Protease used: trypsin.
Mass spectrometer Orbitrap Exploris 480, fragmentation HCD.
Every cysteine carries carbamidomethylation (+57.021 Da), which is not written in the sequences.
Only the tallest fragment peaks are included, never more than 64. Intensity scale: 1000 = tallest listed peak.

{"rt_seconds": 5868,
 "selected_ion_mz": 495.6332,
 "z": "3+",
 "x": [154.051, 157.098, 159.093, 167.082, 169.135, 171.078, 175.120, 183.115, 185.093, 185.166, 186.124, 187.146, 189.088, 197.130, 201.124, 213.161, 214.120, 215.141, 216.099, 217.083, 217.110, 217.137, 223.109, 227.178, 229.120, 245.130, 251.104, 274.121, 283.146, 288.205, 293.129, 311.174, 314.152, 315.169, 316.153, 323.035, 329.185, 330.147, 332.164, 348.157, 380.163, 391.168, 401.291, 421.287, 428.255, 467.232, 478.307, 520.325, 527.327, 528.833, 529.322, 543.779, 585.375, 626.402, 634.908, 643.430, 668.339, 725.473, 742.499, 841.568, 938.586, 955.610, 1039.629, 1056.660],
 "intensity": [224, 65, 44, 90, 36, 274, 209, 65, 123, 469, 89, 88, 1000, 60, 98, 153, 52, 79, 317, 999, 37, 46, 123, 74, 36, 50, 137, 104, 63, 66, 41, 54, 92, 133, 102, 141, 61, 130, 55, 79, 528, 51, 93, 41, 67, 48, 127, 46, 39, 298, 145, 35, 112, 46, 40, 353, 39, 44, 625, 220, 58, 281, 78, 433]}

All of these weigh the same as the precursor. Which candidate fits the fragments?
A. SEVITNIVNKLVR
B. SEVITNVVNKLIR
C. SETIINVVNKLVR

Selected: B, SEVITNVVNKLIR. Number of matched b and y ions: 11 for A, 15 for B and 3 for C.

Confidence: 0.99
Interpreted peaks:
  175.120 y1+
  185.166 internal VI-CO
  186.124 internal NV-CO
  187.146 internal IT-CO
  189.088 a2+
  197.130 internal IT-H2O
  201.124 internal EV-CO
  213.161 internal VI
  214.120 internal NV
  215.141 internal IT
  216.099 internal TN
  217.083 b2+
  227.178 internal LI
  229.120 internal EV
  288.205 y2+
  311.174 internal ITN-H2O
  315.169 internal TNV
  316.153 b3+
  329.185 internal ITN
  401.291 y3+
  421.287 y7++
  428.255 internal VITN
  478.307 y8++
  520.325 y9-NH3++
  528.833 y9++
  585.375 y10++
  626.402 y5-NH3+
  634.908 y11++
  643.430 y5+
  725.473 y6-NH3+
  742.499 y6+
  841.568 y7+
  938.586 y8-NH3+
  955.610 y8+
  1039.629 y9-NH3+
  1056.660 y9+